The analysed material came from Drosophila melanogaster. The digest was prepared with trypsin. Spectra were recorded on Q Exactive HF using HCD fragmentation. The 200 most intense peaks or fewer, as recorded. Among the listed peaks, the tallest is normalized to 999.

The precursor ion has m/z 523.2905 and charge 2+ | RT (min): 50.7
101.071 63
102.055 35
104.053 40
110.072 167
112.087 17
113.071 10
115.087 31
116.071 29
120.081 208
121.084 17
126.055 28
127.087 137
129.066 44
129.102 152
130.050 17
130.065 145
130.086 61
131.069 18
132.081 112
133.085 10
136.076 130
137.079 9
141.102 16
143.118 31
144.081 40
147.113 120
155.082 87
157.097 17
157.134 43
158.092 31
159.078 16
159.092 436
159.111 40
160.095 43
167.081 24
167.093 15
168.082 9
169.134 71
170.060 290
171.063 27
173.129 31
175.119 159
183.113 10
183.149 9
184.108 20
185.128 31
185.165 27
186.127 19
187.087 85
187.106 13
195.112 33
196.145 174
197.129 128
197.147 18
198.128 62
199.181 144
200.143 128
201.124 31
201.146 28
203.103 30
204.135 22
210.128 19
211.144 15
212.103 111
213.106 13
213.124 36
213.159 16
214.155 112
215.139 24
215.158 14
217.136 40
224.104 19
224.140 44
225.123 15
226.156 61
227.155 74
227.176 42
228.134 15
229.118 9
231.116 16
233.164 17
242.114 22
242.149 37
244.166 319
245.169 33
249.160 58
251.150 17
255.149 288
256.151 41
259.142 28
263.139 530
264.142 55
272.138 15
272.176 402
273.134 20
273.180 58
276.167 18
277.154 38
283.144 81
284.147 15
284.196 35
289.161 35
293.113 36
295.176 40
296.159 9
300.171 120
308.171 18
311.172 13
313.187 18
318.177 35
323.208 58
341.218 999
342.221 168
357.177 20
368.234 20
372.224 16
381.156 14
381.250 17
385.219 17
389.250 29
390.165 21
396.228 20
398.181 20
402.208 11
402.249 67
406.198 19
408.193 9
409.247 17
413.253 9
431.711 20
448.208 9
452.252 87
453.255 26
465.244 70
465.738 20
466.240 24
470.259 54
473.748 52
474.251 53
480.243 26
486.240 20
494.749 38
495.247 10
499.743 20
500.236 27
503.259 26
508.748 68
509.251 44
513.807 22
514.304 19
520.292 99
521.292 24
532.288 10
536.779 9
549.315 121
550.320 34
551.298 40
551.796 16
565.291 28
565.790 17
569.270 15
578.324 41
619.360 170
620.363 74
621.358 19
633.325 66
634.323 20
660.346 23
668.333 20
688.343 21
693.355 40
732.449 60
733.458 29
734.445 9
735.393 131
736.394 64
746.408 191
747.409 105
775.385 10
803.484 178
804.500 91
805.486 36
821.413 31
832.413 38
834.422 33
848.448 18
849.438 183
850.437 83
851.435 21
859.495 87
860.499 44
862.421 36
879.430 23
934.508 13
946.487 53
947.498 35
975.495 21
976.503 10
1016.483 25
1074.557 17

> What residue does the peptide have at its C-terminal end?
Lysine, i.e. K.

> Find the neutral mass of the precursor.
1044.566 Da, where the mass equals 2 times (m/z − 1.00728).

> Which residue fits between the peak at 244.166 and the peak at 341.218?
The gap equals 97.052 and corresponds to proline (P), which has a residue mass of 97.053.

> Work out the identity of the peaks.
y1 +K 147.113
y2 +P 244.166
y3 +P 341.218
y4 +E 470.259
y5 +Y 633.325
y6 +L 746.408
y7 +L 859.495
b2 +WL 300.171
b3 +L 413.253
y1-H2O 129.102
y1-NH3 130.086
y2-H2O 226.156
y3-H2O 323.208
y4-H2O 452.252
a2 272.176
int(YEP) 390.165
int(LYE) 406.198
E immonium 102.055
Y immonium 136.076
W immonium 159.092
Y immonium iso1 137.079
W immonium iso1 160.095
y2 iso1 245.169
a2 iso1 273.180
y3 iso1 342.221
y4-H2O iso1 453.255
y5 iso1 634.323
y6 iso1 747.409
y7 iso1 860.499

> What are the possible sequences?
WLLYEPPK (very strong)
Likely also present: VPNWFLNR (2+, m/z 523.28): y1 175.119, b2 197.129, y2 289.161, b3 311.172, y3 402.249, y4 549.315, y5 735.393, y6 849.438, y7 946.487